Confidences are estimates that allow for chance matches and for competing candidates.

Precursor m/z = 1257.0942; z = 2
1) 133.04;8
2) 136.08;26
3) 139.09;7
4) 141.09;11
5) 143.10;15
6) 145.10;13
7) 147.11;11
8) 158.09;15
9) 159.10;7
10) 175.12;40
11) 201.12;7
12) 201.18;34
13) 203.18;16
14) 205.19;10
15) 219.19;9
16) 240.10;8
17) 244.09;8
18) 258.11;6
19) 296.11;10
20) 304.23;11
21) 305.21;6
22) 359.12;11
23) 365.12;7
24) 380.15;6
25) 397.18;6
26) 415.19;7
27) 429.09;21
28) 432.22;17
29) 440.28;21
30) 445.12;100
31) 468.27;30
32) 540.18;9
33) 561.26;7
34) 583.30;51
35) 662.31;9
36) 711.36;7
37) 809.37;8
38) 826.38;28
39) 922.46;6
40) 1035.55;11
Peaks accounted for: y(1) +R = 175.12; y(3) +QE = 432.22; y(4) +E = 561.26; y(5) +T = 662.31; y(6) +F = 809.37; y(7) +L = 922.46; y(8) +I = 1035.55; b(1) +(itraq8)-Y = 468.27; b(2) +D = 583.30; b(3) +Q = 711.36; b(4) +D = 826.38; y(1)-NH3 = 158.09; y(3)-NH3 = 415.19; a(1) = 440.28; internal EQ-H2O = 240.10; internal DQ = 244.09; internal EQ = 258.11; internal DQD = 359.12; internal YTD = 380.15; internal C(cam)YTD = 540.18; immonium C(cam) = 133.04; immonium Y = 136.08; cleaved tag = 305.21
Ranking:
* (itraq8)-YDQDLC(cam)YTDILFTEQER (confidence 99%)
PTMs: an iTRAQ 8-plex tag on the N-terminus and carbamidomethylation on C6
Error: +0.1 ppm
Intensity explained: 54%
Bond coverage: 11 of 16
Source protein: 116 kDa U5 small nuclear ribonucleoprotein component (Eftud2, F1LM66)
Measured neutral mass: 2512.174 Da

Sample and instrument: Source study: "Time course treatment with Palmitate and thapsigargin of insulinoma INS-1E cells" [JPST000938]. The biological source of the sample is Rattus rattus. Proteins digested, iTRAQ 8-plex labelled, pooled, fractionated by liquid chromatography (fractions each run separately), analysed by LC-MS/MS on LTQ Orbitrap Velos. Experimental condition: material: INS-1E insulinoma cells; strain: INS-1E. Proteins were digested with trypsin. Tandem mass spectra were obtained on LTQ Orbitrap Velos by means of HCD fragmentation.